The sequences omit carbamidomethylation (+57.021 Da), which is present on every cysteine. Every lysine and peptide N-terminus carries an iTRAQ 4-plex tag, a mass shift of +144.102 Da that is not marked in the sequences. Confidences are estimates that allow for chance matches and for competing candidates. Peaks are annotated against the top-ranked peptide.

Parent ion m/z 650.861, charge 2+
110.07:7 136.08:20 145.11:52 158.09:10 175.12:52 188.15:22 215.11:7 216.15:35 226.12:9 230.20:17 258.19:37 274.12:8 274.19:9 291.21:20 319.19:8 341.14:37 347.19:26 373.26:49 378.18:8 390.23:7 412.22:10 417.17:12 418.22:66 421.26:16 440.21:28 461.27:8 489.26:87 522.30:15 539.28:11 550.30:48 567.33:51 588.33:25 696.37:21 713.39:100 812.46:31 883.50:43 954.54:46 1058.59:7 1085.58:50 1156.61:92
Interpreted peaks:
175.12: y1
274.19: y2
373.26: y3
713.39: y6
812.46: y7
883.50: y8
954.54: y9
1085.58: y10
216.15: b1
347.19: b2
418.22: b3
489.26: b4
588.33: b5
158.09: y1-17
696.37: y6-17
188.15: a1
319.19: a2
461.27: a4
226.12: int. PQ
274.12: int. MAA
341.14: int. PQD
440.21: int. VPQD
539.28: int. PQDVV
145.11: whole tag
Candidate: AMAAVPQDVVR
Match probability: 99%
Lower-ranked matches: none close
Calculated mass: 1299.7091 Da
Matched intensity: 69%
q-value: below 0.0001
Source protein: BOS complex subunit NCLN (Ncln, Q8VCM8)
Location: 115-125
Taxon: Mus musculus
Neutral mass: 1299.707 Da

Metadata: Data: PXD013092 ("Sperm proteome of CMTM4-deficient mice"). The sample originates from Mus musculus. The sample: material: sperm; itraq mix: Cmtm4 knockout and wild type. Peptides were generated by digestion with trypsin. Note that the instrument was Q Exactive.